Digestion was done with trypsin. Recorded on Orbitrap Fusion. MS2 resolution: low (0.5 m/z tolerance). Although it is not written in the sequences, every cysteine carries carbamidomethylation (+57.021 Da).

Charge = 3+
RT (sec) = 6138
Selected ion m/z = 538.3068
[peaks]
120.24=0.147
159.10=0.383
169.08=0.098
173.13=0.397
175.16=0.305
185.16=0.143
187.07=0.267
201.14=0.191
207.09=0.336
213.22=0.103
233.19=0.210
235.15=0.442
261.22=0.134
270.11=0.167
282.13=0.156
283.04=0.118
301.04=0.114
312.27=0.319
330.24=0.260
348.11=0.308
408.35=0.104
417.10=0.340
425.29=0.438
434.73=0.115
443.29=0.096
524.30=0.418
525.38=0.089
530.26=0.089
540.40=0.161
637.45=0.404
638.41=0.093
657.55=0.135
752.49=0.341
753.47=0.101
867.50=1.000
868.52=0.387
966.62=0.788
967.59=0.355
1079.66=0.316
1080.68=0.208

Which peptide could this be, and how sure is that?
{"VSLSFLVDDLVIHR": "99%"}

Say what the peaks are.
ion	m/z
imm(F)	120.24
a2	159.10
b2-H2O	169.08
y1	175.16
b2	187.07
y3^2+	213.22
b3-H2O	282.13
y2	312.27
y3-NH3	408.35
y3	425.29
y7^2+	434.73
y4	524.30
y4 M+1	525.38
y9^2+	540.40
y5	637.45
y5 M+1	638.41
y11^2+	657.55
y6	752.49
y6 M+1	753.47
y7	867.50
y7 M+1	868.52
y8	966.62
y8 M+1	967.59
y9	1079.66
y9 M+1	1080.68

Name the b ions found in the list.
b2.